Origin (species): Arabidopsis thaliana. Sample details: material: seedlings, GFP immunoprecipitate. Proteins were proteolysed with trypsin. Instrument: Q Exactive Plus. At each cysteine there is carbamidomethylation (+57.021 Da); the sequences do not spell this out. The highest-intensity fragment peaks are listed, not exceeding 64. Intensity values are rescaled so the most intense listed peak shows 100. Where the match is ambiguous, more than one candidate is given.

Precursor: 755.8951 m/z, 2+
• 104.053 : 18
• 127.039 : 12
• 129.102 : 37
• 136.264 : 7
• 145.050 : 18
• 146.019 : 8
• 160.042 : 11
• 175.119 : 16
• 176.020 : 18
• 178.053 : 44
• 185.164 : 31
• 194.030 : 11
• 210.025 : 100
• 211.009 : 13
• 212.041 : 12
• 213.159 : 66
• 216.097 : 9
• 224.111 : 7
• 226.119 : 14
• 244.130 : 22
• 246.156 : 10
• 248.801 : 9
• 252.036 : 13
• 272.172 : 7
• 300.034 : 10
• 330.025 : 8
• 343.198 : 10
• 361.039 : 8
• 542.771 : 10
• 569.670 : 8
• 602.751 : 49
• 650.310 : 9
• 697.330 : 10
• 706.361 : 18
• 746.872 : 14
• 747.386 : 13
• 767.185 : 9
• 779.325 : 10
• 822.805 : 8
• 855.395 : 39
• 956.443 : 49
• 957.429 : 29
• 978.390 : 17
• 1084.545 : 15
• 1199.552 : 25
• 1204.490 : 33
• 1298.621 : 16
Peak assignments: 175.12 -> y1 | 246.16 -> y2 | 697.33 -> y6 | 855.40 -> y8 | 956.44 -> y9 | 1084.55 -> y10 | 542.77 -> y10^2 | 1199.55 -> y11 | 1298.62 -> y12 | 706.36 -> y13^2 | 213.16 -> b2 | 185.16 -> a2 | 747.39 -> precursor-17^2 | 343.20 -> int VDK
Proposed peptides: {"VLVDKTTGSSYNAR": "99%"}
Elemental formula: C64H107N19O23
Theoretical neutral mass: 1509.7787 Da
Bonds covered: 9 of 13
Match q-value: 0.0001
From protein: Protein EXORDIUM-like 2 (EXL2, Q9FE06)
Residues: 268-281
Observed mass: 1509.776 Da